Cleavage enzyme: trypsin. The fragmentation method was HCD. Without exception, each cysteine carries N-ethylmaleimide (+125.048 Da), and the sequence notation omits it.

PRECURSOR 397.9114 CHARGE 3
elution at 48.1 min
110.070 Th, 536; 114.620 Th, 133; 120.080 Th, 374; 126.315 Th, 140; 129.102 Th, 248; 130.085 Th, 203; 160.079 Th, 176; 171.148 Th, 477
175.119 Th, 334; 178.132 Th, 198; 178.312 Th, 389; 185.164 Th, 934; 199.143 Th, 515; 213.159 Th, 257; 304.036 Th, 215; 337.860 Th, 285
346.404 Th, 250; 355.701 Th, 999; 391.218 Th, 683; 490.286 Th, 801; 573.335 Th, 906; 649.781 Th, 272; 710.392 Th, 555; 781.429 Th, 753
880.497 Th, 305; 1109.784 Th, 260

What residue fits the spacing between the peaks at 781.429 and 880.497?
Spacing 99.068 -> valine (V), residue mass 99.068.

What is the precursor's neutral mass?
1190.712 Da = 3 × (m/z − 1.00728).

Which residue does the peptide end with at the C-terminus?
Arginine [R].

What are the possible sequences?
IVVVAHGDILR (0.99)

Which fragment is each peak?
y6^2 = 355.70, a2 = 185.16, y5 = 573.34, y9^2 = 490.29, y7 = 781.43, y7^2 = 391.22, y6 = 710.39, immonium H = 110.07, internal VV = 199.14, internal VV-CO = 171.15, y1 = 175.12, y8 = 880.50, b2 = 213.16

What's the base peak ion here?
m/z 355.701, ion y6^2, the last 6 residues (HGDILR), charge 2+.

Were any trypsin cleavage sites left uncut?
Missed sites: 0.